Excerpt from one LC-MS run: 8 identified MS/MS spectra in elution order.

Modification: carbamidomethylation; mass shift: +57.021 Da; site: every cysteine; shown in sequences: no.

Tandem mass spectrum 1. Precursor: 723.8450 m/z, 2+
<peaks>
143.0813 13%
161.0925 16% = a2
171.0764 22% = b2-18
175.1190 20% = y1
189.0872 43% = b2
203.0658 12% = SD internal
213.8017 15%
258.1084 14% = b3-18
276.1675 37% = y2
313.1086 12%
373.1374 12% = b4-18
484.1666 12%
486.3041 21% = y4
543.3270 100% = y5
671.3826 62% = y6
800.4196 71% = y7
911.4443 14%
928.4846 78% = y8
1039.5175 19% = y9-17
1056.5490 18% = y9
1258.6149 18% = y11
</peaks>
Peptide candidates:
* STSDQQEQGPLTR 0.99
Mass error: +0.6 ppm | Bond coverage: 9 of 12 | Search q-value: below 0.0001

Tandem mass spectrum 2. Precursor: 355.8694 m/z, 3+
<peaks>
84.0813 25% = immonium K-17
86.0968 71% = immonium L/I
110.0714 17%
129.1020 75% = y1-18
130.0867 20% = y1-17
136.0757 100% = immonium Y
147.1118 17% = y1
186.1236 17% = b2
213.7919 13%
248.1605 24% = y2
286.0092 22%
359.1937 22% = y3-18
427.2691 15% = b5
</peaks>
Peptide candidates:
* GKIGAYVETK 0.90
Mass error: -0.2 ppm | Bond coverage: 4 of 9 | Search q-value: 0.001

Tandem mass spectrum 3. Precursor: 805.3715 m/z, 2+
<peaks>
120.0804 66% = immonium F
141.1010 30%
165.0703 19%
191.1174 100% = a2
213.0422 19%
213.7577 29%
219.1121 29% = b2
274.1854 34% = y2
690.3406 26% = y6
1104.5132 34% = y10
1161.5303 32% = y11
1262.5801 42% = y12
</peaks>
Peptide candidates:
* AFETGGDELTAEDVR 0.90
Mass error: +1.1 ppm | Bond coverage: 6 of 14 | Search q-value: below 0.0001

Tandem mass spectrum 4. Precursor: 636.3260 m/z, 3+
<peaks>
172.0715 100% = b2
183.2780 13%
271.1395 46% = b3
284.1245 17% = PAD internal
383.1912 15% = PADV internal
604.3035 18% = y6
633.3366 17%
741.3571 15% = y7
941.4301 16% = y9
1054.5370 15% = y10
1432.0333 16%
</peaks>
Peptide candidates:
* GNVVTPADVLEAHGSDAVR 0.90
Mass error: +0.9 ppm | Bond coverage: 6 of 18 | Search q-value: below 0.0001

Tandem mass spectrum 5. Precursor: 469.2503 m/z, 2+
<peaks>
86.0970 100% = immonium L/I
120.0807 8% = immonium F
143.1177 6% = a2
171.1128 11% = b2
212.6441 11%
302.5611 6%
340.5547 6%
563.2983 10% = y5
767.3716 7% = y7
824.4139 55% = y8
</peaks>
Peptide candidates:
* IGGFSLGMR 0.90
Mass error: +1.0 ppm | Bond coverage: 3 of 8 | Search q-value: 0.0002

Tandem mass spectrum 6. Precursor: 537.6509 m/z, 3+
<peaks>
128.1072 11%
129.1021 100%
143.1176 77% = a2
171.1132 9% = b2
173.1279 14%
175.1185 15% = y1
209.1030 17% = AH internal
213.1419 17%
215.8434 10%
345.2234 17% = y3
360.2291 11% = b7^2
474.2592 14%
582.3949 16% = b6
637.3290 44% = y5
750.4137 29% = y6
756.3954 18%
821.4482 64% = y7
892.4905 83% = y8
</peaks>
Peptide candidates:
* GLKVIAHAALYEAVR 0.99
Mass error: +0.3 ppm | Bond coverage: 8 of 14 | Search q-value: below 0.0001

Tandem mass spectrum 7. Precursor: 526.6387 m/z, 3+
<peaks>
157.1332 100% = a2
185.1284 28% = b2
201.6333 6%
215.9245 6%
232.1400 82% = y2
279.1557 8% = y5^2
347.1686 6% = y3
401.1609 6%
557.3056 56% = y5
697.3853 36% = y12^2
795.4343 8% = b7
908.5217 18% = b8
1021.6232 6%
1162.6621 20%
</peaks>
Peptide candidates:
* AIEIPRDLLPIDGR 0.90
Mass error: +0.4 ppm | Bond coverage: 6 of 13 | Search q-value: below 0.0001

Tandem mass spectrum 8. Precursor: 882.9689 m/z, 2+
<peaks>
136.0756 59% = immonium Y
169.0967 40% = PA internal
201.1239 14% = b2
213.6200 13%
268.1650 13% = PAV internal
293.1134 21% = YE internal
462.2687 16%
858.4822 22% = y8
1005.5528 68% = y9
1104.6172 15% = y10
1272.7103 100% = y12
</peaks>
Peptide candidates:
* SLYEPAVFGALQLSNR 0.90
Mass error: +1.5 ppm | Bond coverage: 5 of 15 | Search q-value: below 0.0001

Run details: Species: Microbacterium sp. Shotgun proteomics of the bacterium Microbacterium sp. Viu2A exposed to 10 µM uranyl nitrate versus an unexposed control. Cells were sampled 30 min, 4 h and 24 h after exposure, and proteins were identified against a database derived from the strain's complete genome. Conditions of this sample: strain: Viu2A. Protease for the digest: trypsin. Mass spectrometer: Q Exactive HF.